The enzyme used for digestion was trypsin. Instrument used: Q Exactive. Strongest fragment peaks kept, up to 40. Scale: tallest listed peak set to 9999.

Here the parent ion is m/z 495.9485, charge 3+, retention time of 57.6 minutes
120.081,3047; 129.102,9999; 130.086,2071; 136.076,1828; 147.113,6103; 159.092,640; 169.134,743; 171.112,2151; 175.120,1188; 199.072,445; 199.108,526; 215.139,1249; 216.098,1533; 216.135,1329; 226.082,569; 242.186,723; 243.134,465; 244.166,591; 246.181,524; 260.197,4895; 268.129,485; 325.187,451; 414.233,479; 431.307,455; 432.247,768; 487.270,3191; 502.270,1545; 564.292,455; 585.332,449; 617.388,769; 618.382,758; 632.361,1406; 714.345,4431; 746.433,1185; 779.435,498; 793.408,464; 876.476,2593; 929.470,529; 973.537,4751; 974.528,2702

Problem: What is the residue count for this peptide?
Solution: 14 residues.

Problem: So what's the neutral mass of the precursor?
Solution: 1484.824 Da [(m/z − 1.00728) × 3].

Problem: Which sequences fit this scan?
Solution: {"VPTSKPPFTVGDIK": "firm"}

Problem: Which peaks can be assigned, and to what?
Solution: 120.081 imm F, 129.102 y1-H2O, 130.086 y1-NH3, 147.113 y1, 169.134 a2, 171.112 internal PT-CO, 199.108 internal PT, 216.135 internal SK, 242.186 y2-H2O, 260.197 y2, 414.233 y4-H2O, 432.247 y4, 487.270 y9(2+), 502.270 internal PFTVG, 632.361 y6, 779.435 y7, 876.476 y8, 973.537 y9

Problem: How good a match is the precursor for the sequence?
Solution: The computed m/z is 495.9486; the error is therefore -0.1 ppm.

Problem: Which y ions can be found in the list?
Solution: y1, y2, y4, y6, y7, y8 and y9.

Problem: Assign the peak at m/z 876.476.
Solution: The ion y8 accounts for m/z 876.476: the last 8 residues (PFTVGDIK), charge 1+.

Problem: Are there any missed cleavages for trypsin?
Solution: The peptide contains none.